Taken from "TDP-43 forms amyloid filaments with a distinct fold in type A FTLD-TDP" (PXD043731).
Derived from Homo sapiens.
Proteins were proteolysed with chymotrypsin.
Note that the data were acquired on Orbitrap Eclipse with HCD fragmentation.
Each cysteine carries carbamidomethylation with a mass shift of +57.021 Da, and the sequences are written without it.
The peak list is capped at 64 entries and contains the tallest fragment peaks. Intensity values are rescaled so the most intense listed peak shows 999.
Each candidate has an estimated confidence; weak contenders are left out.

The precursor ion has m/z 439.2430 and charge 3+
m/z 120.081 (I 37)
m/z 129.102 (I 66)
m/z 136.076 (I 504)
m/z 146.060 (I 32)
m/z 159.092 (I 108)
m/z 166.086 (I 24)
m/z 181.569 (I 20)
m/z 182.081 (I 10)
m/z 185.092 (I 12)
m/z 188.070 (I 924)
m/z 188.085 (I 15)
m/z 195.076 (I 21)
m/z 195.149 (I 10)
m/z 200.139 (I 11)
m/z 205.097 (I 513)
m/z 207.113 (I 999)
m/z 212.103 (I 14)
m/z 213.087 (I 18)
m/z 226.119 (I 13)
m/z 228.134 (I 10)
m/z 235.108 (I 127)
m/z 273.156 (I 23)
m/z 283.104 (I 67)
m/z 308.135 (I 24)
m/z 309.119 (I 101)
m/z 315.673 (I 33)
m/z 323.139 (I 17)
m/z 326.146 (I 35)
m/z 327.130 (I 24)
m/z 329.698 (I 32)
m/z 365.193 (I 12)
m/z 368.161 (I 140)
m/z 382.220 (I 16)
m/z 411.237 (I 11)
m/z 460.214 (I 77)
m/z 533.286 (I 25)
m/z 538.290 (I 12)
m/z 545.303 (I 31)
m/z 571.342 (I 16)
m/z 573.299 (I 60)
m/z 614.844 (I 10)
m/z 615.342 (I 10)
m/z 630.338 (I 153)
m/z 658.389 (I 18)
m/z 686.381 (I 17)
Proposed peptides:
#1 SSERLIPQRVM: high, 90%
Modifications: none
Calculated mass: 1314.7078 Da
Error: -0.5 ppm
Intensity explained: 10%
Bonds covered: 5 of 10
Protein match: Ezrin (EZR, P15311)
Taxon: Homo sapiens
Specificity: one end was not made by the enzyme
Peaks accounted for: {"533.29": "y4", "630.34": "y5 +P", "315.67": "y5^2", "614.84": "y10^2", "460.21": "b4", "573.30": "b5 +L", "686.38": "b6 +I", "545.30": "a5", "658.39": "a6", "615.34": "y10^2 isotope"}